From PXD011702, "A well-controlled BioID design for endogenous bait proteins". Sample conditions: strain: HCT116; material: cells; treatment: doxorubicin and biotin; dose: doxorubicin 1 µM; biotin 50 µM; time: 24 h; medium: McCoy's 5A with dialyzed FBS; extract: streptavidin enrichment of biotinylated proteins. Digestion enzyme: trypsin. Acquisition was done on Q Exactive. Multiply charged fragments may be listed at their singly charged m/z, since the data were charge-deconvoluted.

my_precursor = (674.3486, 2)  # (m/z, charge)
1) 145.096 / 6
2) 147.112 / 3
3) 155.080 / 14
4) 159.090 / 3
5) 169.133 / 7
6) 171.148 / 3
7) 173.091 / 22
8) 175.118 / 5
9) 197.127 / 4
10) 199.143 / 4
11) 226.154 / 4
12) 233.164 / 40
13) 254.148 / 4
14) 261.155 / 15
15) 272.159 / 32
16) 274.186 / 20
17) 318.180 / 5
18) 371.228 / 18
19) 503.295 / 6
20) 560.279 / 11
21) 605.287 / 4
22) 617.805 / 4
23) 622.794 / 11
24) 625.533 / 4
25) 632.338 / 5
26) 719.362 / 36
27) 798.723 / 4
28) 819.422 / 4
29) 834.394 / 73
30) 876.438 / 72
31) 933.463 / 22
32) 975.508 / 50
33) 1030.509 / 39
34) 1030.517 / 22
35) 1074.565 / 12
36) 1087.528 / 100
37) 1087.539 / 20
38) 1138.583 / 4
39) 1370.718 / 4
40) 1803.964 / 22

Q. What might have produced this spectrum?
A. LFGPVDSEQLSR
Est. probability: 0.99
Also possible: none found

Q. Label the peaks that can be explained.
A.
m/z 175.118: y1
m/z 233.164: a2
m/z 254.148: internal GPV
m/z 261.155: b2
m/z 318.180: b3
m/z 503.295: y4
m/z 617.805: y11(2+)
m/z 632.338: y5
m/z 719.362: y6
m/z 834.394: y7
m/z 933.463: y8
m/z 1030.517: y9
m/z 1087.539: y10

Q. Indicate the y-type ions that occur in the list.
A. y1, y4, y5, y6, y7, y8, y9, y10 and y11.

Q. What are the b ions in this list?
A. b2 and b3.

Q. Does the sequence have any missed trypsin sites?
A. Zero missed sites.

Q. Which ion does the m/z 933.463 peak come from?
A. The ion y8 accounts for m/z 933.463: the last 8 residues (VDSEQLSR), charge 1+.